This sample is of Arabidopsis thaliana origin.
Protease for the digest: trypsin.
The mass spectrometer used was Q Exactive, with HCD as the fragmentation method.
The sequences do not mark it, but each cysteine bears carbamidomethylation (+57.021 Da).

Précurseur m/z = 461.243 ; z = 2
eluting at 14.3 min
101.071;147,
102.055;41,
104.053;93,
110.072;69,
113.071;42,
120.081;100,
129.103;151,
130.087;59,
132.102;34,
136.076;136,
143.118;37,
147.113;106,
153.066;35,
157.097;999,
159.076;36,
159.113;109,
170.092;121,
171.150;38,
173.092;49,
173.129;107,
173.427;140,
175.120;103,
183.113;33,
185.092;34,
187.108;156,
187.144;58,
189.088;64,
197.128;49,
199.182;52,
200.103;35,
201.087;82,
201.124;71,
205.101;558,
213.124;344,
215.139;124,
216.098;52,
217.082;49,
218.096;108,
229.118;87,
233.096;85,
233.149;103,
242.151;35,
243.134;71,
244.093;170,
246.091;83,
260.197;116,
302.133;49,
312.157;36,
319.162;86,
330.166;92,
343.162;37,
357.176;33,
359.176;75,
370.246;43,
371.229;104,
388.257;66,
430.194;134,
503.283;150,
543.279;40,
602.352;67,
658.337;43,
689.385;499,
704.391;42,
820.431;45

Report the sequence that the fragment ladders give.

With a charge of 2+, the precursor at m/z 461.243 amounts to 920.471 Da as a neutral molecule.

The y ladder begins at 19.018 (water plus a proton) and is read from the C-terminus:
y1 147.113: +128.095 = K
y2 260.197: +113.084 = L/I
y3 388.257: +128.060 = Q
y4 503.283: +115.026 = D
y5 602.352: +99.069 = V
y6 689.385: +87.033 = S
y7 820.431: +131.046 = M
Mass difference, last y ion to MH+: 101.05 = T

Match = TMSVDQLK, mass (calc.) = 920.464 Da. The ladders do not distinguish L from I.

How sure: very strong
Peak annotations: 205.10 a2, 689.39 y6, 129.10 y1-H2O, 503.28 y4, 101.07 imm Q, 430.19 int SVDQ, 260.20 y2, 147.11 y1, 371.23 y3-NH3, 104.05 imm M, 233.10 b2, 602.35 y5, 388.26 y3, 130.09 y1-NH3, 302.13 int SVD, 820.43 y7, 370.25 y3-H2O, 343.16 int VDQ, 357.18 int DQL